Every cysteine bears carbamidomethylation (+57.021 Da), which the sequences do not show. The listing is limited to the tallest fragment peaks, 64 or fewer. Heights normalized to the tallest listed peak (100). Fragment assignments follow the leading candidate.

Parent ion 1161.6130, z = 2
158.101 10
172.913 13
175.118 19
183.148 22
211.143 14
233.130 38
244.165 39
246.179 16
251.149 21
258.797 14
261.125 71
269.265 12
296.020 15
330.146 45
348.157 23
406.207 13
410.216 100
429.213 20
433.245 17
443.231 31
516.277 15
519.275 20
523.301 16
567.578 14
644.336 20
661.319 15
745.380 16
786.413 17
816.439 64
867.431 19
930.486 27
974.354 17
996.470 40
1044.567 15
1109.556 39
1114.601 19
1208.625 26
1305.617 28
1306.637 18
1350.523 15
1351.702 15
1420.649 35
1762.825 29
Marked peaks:
- 246.179: y2
- 519.275: y5
- 816.439: y8
- 930.486: y9
- 1114.601: y11
- 410.216: b3
- 523.301: b4
- 867.431: b7
- 996.470: b8
- 1109.556: b9
- 1208.625: b10
- 745.380: b13-NH3^2
Proposed peptides:
- [+26.0157]-VFHLTQDELVALNPSLSEGVK (likely)
Measured neutral mass: 2321.211 Da

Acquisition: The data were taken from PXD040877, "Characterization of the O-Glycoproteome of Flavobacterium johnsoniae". Taxon: Flavobacterium johnsoniae UW101. Conditions of this sample: strain: UW101; material: soluble fraction; extract: SDS-PAGE gel bands, trypsin digest. The enzyme used for digestion was trypsin. Source instrument: Orbitrap Fusion Lumos.